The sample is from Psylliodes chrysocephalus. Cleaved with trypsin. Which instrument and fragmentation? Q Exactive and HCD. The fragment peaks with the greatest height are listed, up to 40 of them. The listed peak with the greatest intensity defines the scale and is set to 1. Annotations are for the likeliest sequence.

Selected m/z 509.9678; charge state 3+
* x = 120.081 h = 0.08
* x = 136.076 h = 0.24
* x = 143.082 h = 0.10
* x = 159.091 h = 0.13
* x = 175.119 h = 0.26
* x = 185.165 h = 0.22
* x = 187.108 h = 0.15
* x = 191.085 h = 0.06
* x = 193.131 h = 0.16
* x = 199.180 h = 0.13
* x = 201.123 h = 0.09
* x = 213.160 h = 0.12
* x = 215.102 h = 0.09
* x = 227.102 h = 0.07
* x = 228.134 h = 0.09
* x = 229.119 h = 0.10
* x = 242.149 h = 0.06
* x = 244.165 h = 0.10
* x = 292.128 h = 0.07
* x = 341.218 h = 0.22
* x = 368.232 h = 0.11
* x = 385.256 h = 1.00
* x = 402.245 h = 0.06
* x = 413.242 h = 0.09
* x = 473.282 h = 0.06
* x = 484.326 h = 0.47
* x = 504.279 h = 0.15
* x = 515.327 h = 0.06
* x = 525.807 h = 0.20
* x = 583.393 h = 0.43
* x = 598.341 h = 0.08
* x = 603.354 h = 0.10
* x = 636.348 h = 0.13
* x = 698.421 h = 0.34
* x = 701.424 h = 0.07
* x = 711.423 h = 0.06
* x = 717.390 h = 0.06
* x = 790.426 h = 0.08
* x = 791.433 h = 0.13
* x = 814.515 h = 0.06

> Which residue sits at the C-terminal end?
Arginine, written R.

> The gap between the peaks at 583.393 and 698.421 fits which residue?
The peaks are 115.028 apart, matching aspartate (D) with residue mass 115.027.

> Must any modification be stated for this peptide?
No reportable modification.

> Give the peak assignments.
[(175.119, "y_1+"), (385.256, "y_3+"), (193.131, "y_3++"), (484.326, "y_4+"), (583.393, "y_5+"), (698.421, "y_6+"), (213.160, "b_2+"), (341.218, "b_3+"), (504.279, "b_4+"), (603.354, "b_5+"), (717.390, "b_6+"), (368.232, "y_3-NH3+"), (185.165, "a_2+"), (187.108, "int. DV-CO"), (201.123, "int. LD-CO"), (215.102, "int. DV"), (228.134, "int. NL"), (229.119, "int. LD"), (242.149, "int. LQ"), (292.128, "int. QY"), (136.076, "Imm-Y")]

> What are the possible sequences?
* VLQYVNLDVVPLR 0.99

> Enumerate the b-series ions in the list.
b2, b3, b4, b5 and b6.

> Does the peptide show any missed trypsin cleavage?
There are none.

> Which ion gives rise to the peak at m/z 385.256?
For m/z 385.256, the assignment is y_3+: the last 3 residues (PLR), charge 1+.